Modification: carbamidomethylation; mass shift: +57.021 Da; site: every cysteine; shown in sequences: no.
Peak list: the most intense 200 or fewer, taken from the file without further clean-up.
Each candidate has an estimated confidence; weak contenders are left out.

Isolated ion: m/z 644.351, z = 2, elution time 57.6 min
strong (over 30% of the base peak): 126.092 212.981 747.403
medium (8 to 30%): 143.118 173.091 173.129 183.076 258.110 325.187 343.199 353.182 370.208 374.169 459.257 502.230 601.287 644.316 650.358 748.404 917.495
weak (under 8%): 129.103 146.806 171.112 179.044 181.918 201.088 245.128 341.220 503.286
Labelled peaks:
y6 747.403
imm K(ac)-NH3 126.092
y6 isotope 748.404
y7++ 459.257
internal PFEQ 502.230
y7 917.495
b3 258.110
imm K(ac) 143.118
b2-H2O 183.076
internal PFE 374.169
a2 173.091
y5 650.358
b4-H2O 353.182
y1-H2O 129.103
b2 201.088
internal GLK[+42.0106] 341.220
internal PF 245.128
y4 503.286
internal GL 171.112
Candidates:
- EAGLK[+42.0106]PFEQVK (secure, 99%)
Elemental formula: C59H94N14O18
Matched intensity: 76%
Backbone bonds with an ion: 6 of 10
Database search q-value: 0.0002
Organism: Mus musculus
Observed mass: 1286.687 Da
Residues whose order the peaks leave open: E1-A2, E8-K11

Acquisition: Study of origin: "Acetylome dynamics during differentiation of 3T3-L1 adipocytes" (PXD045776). The sample comes from Mus musculus. The sample: strain: 3T3-L1; material: differentiating adipocyte cells; extract: acetyl-lysine peptide immunoaffinity enrichment. The proteins underwent trypsin digestion. Mass spectrometer: Q Exactive HF.